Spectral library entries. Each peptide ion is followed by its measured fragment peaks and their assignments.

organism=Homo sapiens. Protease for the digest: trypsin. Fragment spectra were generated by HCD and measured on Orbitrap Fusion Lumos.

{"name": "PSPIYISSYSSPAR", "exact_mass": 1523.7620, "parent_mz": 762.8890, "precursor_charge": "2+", "ions": [[129.102,91],[136.076,133,"imm(Y)"],[147.113,82],[157.097,130,"a2"],[167.081,101,"b2-H2O"],[175.119,106,"y1"],[183.149,379,"PI-CO internal"],[185.092,148,"b2"],[199.180,70],[211.144,275,"PI internal"],[227.176,69],[264.135,128,"b3-H2O"],[300.121,132],[326.183,73,"y3-NH3"],[367.236,79,"a4"],[371.158,351],[374.209,314,"PIY internal"],[395.230,110,"b4"],[424.738,83],[442.280,537],[481.266,98],[517.276,84,"y5"],[518.228,130],[558.295,89,"b5"],[588.325,82],[670.850,110,"y12++"],[680.340,85,"y6"],[751.412,151],[767.375,229,"y7"],[848.468,987],[854.406,854,"y8"],[961.526,155],[967.491,640,"y9"],[1011.532,141],[1130.555,1000,"y10"],[1171.564,141],[1243.637,173,"y11"],[1299.775,98],[1340.691,269,"y12"],[1427.725,79,"y13"]]}
Conf.: 0.99

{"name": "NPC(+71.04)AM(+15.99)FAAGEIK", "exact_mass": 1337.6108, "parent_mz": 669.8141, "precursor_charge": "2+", "ions": [[120.081,221,"imm(F)"],[129.102,361,"y1-H2O"],[130.086,172,"y1-NH3"],[136.076,275],[147.059,135],[147.113,350,"y1"],[171.077,152],[175.119,240],[195.076,134,"b2-NH3"],[212.103,197,"b2"],[240.134,137],[260.197,314,"y2"],[342.130,384],[352.097,142],[358.210,1000],[409.187,194],[410.192,339],[412.695,237],[413.168,253],[446.260,165,"y4"],[517.297,143,"y5"],[556.279,175],[574.298,180],[580.794,149,"y11-CH4SO++"],[588.337,172,"y6"],[590.327,173],[612.793,384,"y11++"],[662.313,198],[735.405,287,"y7"],[775.393,135],[818.446,215,"y8-CH4SO"],[882.442,203,"y8"],[889.479,318,"y9-CH4SO"],[938.454,151],[945.468,188],[953.475,339,"y9"],[974.491,200],[1063.526,139,"y10-CH4SO"],[1127.528,168,"y10"],[1186.603,156]]}
Conf.: 0.90